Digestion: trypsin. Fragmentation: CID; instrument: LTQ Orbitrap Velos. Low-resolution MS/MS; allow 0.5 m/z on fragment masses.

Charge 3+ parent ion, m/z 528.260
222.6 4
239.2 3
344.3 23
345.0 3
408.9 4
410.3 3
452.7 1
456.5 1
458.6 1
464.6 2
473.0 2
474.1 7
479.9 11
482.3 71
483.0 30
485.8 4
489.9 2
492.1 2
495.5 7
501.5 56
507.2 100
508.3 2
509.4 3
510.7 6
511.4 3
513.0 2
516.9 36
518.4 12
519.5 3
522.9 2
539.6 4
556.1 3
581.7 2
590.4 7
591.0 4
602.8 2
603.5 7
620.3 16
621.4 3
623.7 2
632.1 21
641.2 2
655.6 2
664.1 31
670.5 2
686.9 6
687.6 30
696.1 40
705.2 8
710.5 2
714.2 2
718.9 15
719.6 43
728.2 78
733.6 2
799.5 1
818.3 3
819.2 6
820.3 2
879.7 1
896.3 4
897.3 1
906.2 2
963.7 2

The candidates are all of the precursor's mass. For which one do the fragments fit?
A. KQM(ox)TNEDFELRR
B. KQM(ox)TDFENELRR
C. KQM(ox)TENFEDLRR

B = KQM(ox)TDFENELRR. Matched b and y ions stand at 7 for A, 13 for B and 8 for C.

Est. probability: 99%
Peak assignments:
- 222.6: y3 2+
- 239.2: b2-H2O
- 344.3: y5 2+
- 408.9: y6 2+
- 482.3: y7 2+
- 590.4: y9 2+
- 620.3: b5
- 621.4: b5 13C
- 664.1: y10 2+
- 687.6: y5
- 696.1: b11-H2O 2+
- 718.9: y11-H2O 2+
- 728.2: y11 2+
- 896.3: b7
- 897.3: b7 13C